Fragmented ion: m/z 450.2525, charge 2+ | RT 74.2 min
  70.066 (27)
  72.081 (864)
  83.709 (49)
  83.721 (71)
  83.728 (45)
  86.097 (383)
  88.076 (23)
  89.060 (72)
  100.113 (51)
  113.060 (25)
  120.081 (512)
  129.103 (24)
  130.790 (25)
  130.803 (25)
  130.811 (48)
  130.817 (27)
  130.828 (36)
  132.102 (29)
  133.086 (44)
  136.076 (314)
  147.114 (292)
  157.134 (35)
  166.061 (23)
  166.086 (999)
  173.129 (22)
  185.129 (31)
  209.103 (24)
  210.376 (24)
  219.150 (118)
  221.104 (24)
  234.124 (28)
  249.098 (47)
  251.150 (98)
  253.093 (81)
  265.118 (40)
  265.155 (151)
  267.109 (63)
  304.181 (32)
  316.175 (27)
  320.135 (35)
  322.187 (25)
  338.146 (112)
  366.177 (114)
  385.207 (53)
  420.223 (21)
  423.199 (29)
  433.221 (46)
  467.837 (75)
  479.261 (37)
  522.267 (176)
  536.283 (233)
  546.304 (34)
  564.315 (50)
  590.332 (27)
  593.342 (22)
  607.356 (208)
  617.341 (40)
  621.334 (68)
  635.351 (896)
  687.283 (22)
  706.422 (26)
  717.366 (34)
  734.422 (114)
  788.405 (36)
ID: IHDLGVVF
Confidence: 99%
PTMs: none | Molecular formula: C43H66N10O11 | Matched intensity: 66% | Backbone bonds with an ion: 6 of 7 | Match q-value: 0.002 | Taxon: Homo sapiens | Observed mass: 898.490 Da | Order taken from the database: I1-H2
Fragment matches:
y1	166.09
y2	265.16
b2	251.15
b3	366.18
b4	479.26
b5	536.28
b6	635.35
b7	734.42
b6-H2O	617.34
a6	607.36
a7	706.42
int. HD	253.09
int. DLGV	385.21
int. HDLG	423.20
imm(V)	72.08
imm(L/I)	86.10
imm(F)	120.08

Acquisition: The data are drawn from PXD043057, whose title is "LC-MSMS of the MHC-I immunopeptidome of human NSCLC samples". This one is from Homo sapiens. The peptides were not produced by a protease digestion step. Acquisition was done on orbitrap.